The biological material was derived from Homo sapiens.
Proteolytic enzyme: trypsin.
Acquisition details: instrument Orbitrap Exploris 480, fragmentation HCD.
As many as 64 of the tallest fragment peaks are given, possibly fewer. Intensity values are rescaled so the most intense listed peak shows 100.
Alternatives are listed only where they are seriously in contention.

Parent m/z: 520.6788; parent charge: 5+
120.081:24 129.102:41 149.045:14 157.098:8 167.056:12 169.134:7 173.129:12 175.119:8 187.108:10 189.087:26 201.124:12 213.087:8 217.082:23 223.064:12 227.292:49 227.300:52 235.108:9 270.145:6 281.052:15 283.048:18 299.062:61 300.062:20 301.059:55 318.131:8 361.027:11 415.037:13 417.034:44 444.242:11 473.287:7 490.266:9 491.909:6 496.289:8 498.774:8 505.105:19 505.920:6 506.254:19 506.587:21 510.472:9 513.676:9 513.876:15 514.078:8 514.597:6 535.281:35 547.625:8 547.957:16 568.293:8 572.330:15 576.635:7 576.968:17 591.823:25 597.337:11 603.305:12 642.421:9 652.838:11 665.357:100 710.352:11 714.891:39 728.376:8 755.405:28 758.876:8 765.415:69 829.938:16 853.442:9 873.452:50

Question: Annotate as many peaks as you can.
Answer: 175.119 (y1); 572.330 (y4); 535.281 (y8^2+); 591.823 (y9^2+); 665.357 (y10^2+); 714.891 (y11^2+); 765.415 (y12^2+); 829.938 (y13^2+); 873.452 (y14^2+); 496.289 (b5); 597.337 (b6); 755.405 (b8); 318.131 (int SET); 120.081 (immonium F)

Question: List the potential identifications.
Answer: NGKPVTTGVSETVFLPREDHLFR [firm, 99%]

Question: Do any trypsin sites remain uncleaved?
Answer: 1 in total, after R17.

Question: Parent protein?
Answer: HLA class II histocompatibility antigen, DR alpha chain (HLA-DRA, P01903), residues 149 to 171.